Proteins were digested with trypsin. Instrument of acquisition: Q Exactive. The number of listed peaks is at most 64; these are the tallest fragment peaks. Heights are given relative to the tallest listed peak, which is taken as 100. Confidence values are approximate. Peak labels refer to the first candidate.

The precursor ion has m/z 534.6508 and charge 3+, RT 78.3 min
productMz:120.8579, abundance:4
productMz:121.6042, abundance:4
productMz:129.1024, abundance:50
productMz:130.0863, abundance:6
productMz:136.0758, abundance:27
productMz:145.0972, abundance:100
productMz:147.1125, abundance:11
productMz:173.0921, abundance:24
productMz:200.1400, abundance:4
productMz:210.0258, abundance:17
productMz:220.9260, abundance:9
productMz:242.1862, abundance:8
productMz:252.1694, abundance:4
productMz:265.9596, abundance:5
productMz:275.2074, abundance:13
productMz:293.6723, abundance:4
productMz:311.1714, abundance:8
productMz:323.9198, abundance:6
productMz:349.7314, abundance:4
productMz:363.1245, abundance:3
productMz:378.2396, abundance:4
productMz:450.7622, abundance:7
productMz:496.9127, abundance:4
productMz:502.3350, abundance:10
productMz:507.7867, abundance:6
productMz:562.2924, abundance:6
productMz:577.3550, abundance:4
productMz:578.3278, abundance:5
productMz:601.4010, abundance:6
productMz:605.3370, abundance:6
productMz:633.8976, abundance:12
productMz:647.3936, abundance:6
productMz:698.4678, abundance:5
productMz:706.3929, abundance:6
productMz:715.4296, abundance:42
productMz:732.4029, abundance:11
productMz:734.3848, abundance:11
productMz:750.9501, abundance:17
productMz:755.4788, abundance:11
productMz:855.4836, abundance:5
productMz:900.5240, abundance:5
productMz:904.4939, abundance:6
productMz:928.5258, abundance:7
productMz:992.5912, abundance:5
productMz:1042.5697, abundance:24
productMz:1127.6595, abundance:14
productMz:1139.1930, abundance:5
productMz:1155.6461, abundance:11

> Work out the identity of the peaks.
129.1024 y1-18; 130.0863 y1-17; 136.0758 imm. Y; 145.0972 a2; 147.1125 y1; 173.0921 b2; 242.1862 internal IK; 275.2074 y2; 311.1714 internal PVN; 349.7314 y6(2+); 378.2396 y7(2+); 502.3350 y4; 577.3550 y10(2+); 601.4010 y5; 605.3370 b5; 633.8976 y11(2+); 706.3929 a6; 715.4296 y12(2+); 734.3848 b6; 750.9501 y13(2+); 755.4788 y7; 904.4939 b8

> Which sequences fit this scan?
TAYLREIGPVNIKK
Estimated confidence: firm